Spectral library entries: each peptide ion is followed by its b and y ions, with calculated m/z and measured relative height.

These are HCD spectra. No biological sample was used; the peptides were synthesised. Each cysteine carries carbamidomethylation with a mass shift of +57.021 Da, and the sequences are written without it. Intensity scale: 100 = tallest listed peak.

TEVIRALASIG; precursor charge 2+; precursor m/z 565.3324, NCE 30
1. 189.123   33 (y2)
2. 231.098   54 (b2)
3. 276.155   7 (y3)
4. 330.166   11 (b3)
5. 335.698   4 (b6++)
6. 347.193   4 (y4)
7. 392.240   6 (b7++)
8. 427.758   7 (b8++)
9. 443.250   2 (b4)
10. 471.274   8 (b9++)
11. 599.351   6 (b5)
12. 670.388   8 (b6)
13. 687.415   7 (y7)
14. 783.472   22 (b7)
15. 800.499   16 (y8)
16. 854.509   36 (b8)
17. 899.567   33 (y9)
18. 941.541   100 (b9)

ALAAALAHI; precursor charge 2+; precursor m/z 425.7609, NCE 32
1. 185.128   76 (b2)
2. 256.166   27 (b3)
3. 269.161   100 (y2)
4. 327.203   17 (b4)
5. 340.198   35 (y3)
6. 398.240   10 (b5)
7. 453.282   14 (y4)
8. 524.319   24 (y5)
9. 595.356   25 (y6)
10. 666.393   41 (y7)

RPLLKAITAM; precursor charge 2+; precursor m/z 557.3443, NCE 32
1. 150.058   64 (y1)
2. 221.095   49 (y2)
3. 322.143   26 (y3)
4. 340.234   35 (b6++)
5. 396.776   24 (b7++)
6. 447.300   41 (b8++)
7. 480.329   59 (b4)
8. 482.819   63 (b9++)
9. 608.424   56 (b5)
10. 679.461   100 (b6)
11. 792.545   96 (b7)
12. 893.593   27 (b8)
13. 964.630   13 (b9)

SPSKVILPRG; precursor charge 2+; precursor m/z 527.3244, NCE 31
1. 185.092   32 (b2)
2. 272.124   14 (b3)
3. 329.193   23 (y3)
4. 391.766   23 (y7++)
5. 400.219   27 (b4)
6. 435.282   23 (y8++)
7. 442.277   27 (y4)
8. 483.808   36 (y9++)
9. 499.287   32 (b5)
10. 555.361   100 (y5)
11. 612.372   14 (b6)
12. 654.430   95 (y6)
13. 725.456   5 (b7)
14. 782.525   18 (y7)
15. 869.557   27 (y8)

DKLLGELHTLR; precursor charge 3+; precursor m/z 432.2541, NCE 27
1. 175.119   6 (y1)
2. 244.129   23 (b2)
3. 263.658   20 (y4++)
4. 264.163   5 (b5++)
5. 288.203   5 (y2)
6. 320.200   23 (y5++)
7. 357.213   16 (b3)
8. 384.722   4 (y6++)
9. 389.251   33 (y3)
10. 413.233   67 (y7++)
11. 453.756   3 (b8++)
12. 469.775   98 (y8++)
13. 526.310   100 (y4)
14. 527.319   17 (b5)
15. 639.394   9 (y5)
16. 656.361   6 (b6)
17. 768.436   3 (y6)
18. 769.445   4 (b7)
19. 825.458   25 (y7)
20. 938.542   3 (y8)

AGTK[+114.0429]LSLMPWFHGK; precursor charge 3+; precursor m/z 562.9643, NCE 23
1. 147.113   2 (y1)
2. 204.134   3 (y2)
3. 230.114   1 (b3)
4. 336.687   1 (b6++)
5. 341.193   2 (y3)
6. 386.200   71 (y6++)
7. 393.229   4 (b7++)
8. 451.721   10 (y7++)
9. 458.750   6 (b8++)
10. 472.251   2 (b4)
11. 488.262   6 (y4)
12. 507.276   1 (b9++)
13. 508.263   2 (y8++)
14. 551.779   3 (y9++)
15. 585.336   4 (b5)
16. 608.321   3 (y10++)
17. 672.367   9 (b6)
18. 674.341   7 (y5)
19. 729.390   8 (y11++)
20. 742.379   2 (b12++)
21. 771.394   100 (y6)
22. 779.914   4 (y12++)
23. 785.452   55 (b7)
24. 808.424   4 (y13++)
25. 902.434   6 (y7)
26. 916.492   19 (b8)

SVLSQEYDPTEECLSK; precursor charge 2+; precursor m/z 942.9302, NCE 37
1. 147.113   6 (y1)
2. 187.108   69 (b2)
3. 234.145   22 (y2)
4. 300.192   18 (b3)
5. 347.229   8 (y3)
6. 387.224   5 (b4)
7. 482.226   5 (y8++)
8. 507.260   41 (y4)
9. 636.302   21 (y5)
10. 765.345   14 (y6)
11. 866.392   6 (y7)
12. 963.445   100 (y8)
13. 1078.472   18 (y9)
14. 1241.535   13 (y10)
15. 1370.578   6 (y11)

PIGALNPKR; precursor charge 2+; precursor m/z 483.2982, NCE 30
1. 175.119   8 (y1)
2. 211.144   14 (b2)
3. 268.166   5 (b3)
4. 339.203   9 (b4)
5. 378.230   3 (y7++)
6. 400.267   3 (y3)
7. 434.772   4 (y8++)
8. 452.287   2 (b5)
9. 514.310   18 (y4)
10. 627.394   11 (y5)
11. 698.431   6 (y6)
12. 755.452   100 (y7)
13. 868.536   20 (y8)

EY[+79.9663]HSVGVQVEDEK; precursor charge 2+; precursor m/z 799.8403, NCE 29
1. 147.113   26 (y1)
2. 276.155   59 (y2)
3. 373.080   8 (b2)
4. 391.182   26 (y3)
5. 510.138   49 (b3)
6. 520.225   40 (y4)
7. 597.170   31 (b4)
8. 613.804   84 (y11++)
9. 619.293   30 (y5)
10. 696.239   37 (b5)
11. 735.319   14 (y12++)
12. 747.352   40 (y6)
13. 753.260   10 (b6)
14. 852.329   31 (b7)
15. 903.442   100 (y8)
16. 1002.510   40 (y9)
17. 1079.456   10 (b9)
18. 1089.542   61 (y10)
19. 1323.525   28 (b11)

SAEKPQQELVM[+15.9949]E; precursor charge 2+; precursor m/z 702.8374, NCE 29
1. 148.060   3 (y1)
2. 159.076   5 (b2)
3. 288.119   7 (b3)
4. 295.096   100 (y2)
5. 394.164   23 (y3)
6. 416.214   4 (b4)
7. 449.717   16 (b8++)
8. 506.259   14 (b9++)
9. 507.248   5 (y4)
10. 555.793   6 (b10++)
11. 629.311   3 (b11++)
12. 641.325   5 (b6)
13. 769.384   7 (b7)
14. 898.427   25 (b8)
15. 989.461   11 (y8)
16. 1011.511   37 (b9)
17. 1110.579   53 (b10)
18. 1117.556   3 (y9)
19. 1246.598   2 (y10)
20. 1257.614   2 (b11)

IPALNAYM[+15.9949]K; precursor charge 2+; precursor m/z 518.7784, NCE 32
1. 147.113   5 (y1)
2. 211.144   7 (b2)
3. 282.181   11 (b3)
4. 294.148   8 (y2)
5. 457.212   5 (y3)
6. 462.236   100 (y8++)
7. 528.249   6 (y4)
8. 580.345   1 (b6)
9. 642.292   14 (y5)
10. 755.376   24 (y6)
11. 826.413   28 (y7)
12. 923.466   20 (y8)